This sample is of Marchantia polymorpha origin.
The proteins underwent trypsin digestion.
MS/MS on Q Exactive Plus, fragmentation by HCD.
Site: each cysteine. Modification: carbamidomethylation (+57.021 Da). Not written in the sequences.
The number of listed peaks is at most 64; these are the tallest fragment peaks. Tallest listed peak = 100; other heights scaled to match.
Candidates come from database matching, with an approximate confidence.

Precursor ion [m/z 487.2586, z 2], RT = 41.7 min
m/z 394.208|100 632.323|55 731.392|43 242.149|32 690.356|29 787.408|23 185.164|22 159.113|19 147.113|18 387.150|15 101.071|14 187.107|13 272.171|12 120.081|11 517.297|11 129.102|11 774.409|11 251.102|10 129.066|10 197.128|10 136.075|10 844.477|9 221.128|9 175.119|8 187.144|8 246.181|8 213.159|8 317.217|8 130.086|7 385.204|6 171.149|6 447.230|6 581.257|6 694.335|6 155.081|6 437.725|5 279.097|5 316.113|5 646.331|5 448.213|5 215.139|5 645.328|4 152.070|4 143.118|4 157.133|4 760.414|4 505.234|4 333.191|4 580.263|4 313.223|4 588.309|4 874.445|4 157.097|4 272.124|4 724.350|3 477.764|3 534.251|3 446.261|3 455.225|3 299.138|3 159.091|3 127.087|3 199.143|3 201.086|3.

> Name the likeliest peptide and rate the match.
VSPGSVNWK [near certain, 99%]

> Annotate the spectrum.
129.10: y1-H2O; 130.09: y1-NH3; 147.11: y1; 159.09: imm W; 159.11: a2; 187.11: b2; 333.19: y2; 385.20: y7-H2O^2; 394.21: y7^2; 437.73: y8^2; 447.23: y3; 455.23: internal PGSVN; 690.36: y6; 787.41: y7; 874.45: y8
Likely co-fragmented peptide: GALVDAEAVK (2+), giving 129.07: b2; 242.15: b3; 246.18: y2; 317.22: y3; 446.26: y4; 517.30: y5; 632.32: y6; 731.39: y7; 844.48: y8